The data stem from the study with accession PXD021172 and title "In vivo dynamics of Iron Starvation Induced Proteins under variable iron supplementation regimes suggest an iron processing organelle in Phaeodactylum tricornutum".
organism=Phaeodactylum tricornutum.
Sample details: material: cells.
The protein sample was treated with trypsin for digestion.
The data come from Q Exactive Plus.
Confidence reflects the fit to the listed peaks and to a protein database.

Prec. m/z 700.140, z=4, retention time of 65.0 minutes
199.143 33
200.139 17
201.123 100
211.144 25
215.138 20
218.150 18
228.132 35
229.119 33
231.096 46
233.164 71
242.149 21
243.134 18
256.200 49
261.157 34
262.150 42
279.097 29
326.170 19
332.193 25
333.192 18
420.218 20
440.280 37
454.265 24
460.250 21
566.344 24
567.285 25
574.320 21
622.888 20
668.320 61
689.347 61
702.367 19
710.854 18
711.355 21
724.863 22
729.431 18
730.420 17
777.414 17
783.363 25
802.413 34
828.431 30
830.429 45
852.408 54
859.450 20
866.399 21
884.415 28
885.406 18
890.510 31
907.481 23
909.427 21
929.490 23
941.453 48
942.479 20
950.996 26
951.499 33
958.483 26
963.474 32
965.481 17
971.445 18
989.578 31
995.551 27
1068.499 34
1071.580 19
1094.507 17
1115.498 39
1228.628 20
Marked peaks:
mz,ion
218.15,y2
460.25,y4
702.37,y6
830.43,y8
958.48,y9
1071.58,y10
261.16,b2
929.49,b8
200.14,y2-18
201.12,y2-17
941.45,y9-17
777.41,y14-17(2+)
233.16,a2
326.17,internal PLD
454.27,internal PLDK
Proposed peptide: LFTELPLDKVAELEKLQGAEINQAK, 90%
Modifications: none
Theoretical neutral mass: 2796.5273 Da
Explained intensity: 27%
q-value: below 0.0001
Protein's organism: Phaeodactylum tricornutum
Order not fixed by the main ion series: L1-F2, T3-D8, K9-K15, G18-A19, E20-I21, N22-Q23, A24-K25